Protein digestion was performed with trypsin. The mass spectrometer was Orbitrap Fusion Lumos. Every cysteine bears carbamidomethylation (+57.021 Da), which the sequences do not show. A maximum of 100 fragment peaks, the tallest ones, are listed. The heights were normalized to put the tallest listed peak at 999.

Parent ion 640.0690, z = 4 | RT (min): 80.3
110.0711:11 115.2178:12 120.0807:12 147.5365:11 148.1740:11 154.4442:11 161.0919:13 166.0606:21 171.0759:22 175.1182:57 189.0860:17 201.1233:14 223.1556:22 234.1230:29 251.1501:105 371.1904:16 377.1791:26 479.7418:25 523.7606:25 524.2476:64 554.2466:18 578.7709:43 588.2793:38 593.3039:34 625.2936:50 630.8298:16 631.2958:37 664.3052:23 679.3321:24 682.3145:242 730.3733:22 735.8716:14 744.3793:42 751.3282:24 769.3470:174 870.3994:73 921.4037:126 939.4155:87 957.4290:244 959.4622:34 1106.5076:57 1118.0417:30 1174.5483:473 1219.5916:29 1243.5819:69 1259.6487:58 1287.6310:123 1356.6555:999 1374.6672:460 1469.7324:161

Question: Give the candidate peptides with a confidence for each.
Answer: LHLNDLHDSEISLISTSGTFSDR - 0.99

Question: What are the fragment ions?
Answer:
110.0711: imm(H)
120.0807: imm(F)
161.0919: int ST-CO
171.0759: int ST-H2O
175.1182: y1
189.0860: int ST
201.1233: int IS
223.1556: a2
251.1501: b2
377.1791: y3
479.7418: b8^2
524.2476: y4
578.7709: b10-H2O^2
593.3039: b5
625.2936: y5
664.3052: y6-H2O
679.3321: b12-NH3^2
682.3145: y6
735.8716: b13-NH3^2
744.3793: b13^2
751.3282: y7-H2O
769.3470: y7
870.3994: y8
939.4155: y9-H2O
957.4290: y9
1174.5483: b10
1287.6310: b11
1356.6555: b12-H2O
1374.6672: b12
1469.7324: b13-H2O

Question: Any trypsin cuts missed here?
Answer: It has none.

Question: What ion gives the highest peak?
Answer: m/z 1356.6555, ion b12-H2O, the first 12 residues (LHLNDLHDSEIS), charge 1+ after loss of water.